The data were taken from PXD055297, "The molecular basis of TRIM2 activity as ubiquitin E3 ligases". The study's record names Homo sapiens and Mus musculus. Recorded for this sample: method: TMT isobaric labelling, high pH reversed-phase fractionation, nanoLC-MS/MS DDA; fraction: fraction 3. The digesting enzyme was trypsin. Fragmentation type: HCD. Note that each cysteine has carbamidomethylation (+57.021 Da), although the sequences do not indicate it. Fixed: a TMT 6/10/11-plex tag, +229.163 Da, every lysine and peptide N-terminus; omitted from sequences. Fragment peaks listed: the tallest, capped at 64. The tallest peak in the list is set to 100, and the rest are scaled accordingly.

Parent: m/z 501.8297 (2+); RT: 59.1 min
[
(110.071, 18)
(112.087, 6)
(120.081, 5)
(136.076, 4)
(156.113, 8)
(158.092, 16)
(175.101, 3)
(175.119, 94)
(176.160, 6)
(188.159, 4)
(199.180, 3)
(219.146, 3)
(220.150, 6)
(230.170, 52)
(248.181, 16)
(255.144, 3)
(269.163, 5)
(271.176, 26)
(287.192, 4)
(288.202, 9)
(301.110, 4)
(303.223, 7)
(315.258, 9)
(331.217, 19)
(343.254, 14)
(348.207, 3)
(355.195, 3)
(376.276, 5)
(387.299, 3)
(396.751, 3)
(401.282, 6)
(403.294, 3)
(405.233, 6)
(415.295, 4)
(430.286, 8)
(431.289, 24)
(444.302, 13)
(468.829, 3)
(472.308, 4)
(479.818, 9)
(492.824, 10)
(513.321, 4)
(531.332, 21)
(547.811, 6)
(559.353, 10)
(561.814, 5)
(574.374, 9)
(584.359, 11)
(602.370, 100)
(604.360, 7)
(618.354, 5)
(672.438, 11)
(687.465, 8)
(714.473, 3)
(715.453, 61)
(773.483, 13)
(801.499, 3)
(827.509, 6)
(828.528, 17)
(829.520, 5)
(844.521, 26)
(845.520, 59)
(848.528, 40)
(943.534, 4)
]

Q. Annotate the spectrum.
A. 175.119 is y1 +R, 288.202 is y2 +L, 401.282 is y3 +I, 559.353 is y5 +SA, 672.438 is y6 +L, 331.217 is b1 +T, 444.302 is b2 +L, 531.332 is b3 +S, 602.370 is b4 +A, 715.453 is b5 +I, 828.528 is b6 +L, 158.092 is y1-NH3, 271.176 is y2-NH3, 513.321 is b3-H2O, 584.359 is b4-H2O, 303.223 is a1, 574.374 is a4, 492.824 is precursor-H2O^2+, 112.087 is Imm-R-NH3, 230.170 is whole tag

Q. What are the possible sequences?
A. TLSAILR, very likely, 95%

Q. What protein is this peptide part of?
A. Ribonuclease P protein subunit p14 (RPP14, O95059, Homo sapiens), residues 70 to 76 (other genes whose proteins hold it: 1).

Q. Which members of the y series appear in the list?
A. y1, y2, y3, y5 and y6.